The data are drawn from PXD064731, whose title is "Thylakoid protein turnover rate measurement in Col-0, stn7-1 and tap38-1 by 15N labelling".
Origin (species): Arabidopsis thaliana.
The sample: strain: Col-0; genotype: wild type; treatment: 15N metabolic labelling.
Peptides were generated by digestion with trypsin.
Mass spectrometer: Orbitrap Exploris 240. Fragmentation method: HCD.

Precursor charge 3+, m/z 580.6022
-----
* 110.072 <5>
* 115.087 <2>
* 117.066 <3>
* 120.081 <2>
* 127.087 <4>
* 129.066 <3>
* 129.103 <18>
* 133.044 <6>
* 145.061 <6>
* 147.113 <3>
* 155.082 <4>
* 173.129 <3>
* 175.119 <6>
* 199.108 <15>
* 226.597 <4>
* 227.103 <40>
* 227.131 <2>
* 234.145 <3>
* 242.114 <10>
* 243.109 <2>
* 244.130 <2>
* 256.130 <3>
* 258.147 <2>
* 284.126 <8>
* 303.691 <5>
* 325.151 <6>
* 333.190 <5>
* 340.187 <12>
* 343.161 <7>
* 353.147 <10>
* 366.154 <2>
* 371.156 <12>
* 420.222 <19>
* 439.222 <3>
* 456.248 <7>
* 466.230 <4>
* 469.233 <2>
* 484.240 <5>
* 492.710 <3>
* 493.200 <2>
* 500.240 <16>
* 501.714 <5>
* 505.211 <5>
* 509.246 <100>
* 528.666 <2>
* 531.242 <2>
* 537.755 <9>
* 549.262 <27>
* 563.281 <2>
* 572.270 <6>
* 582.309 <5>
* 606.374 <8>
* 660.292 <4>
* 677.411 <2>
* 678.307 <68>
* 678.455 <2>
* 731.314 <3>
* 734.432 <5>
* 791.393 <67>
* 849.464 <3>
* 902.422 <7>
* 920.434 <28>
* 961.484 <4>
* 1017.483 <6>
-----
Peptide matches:
1. KDTC[+57.0215]PEC[+57.0215]DGAGFVRK	90%
PTMs: carbamidomethylation on C4 and carbamidomethylation on C7
Molecular formula: C71H114N22O25S2
Calculated monoisotopic mass: 1738.7767 Da
Precursor error: +4.6 ppm
Explained intensity: 16%
Neutral mass: 1738.785 Da
Residues whose order the peaks leave open: K1-D2, T3-C4, P5-E6, G11-R14
Annotated peaks: 120.081 -> immonium F | 129.103 -> y1-H2O+ | 133.044 -> immonium C(cam) | 147.113 -> y1+ | 227.103 -> b2-NH3+ | 244.130 -> b2+ | 303.691 -> y5++ | 366.154 -> b6++ | 505.211 -> b4+ | 606.374 -> y5+ | 677.411 -> y6+ | 731.314 -> b6+ | 734.432 -> y7+ | 849.464 -> y8+
Likely co-fragmented peptide: SGPELEESGTR (2+, m/z 581.28): 145.061 -> b2+ | 175.119 -> y1+ | 242.114 -> b3+ | 333.190 -> y3+ | 371.156 -> b4+ | 420.222 -> y4+ | 484.240 -> b5+ | 549.262 -> y5+ | 678.307 -> y6+ | 791.393 -> y7+ | 920.434 -> y8+ | 1017.483 -> y9+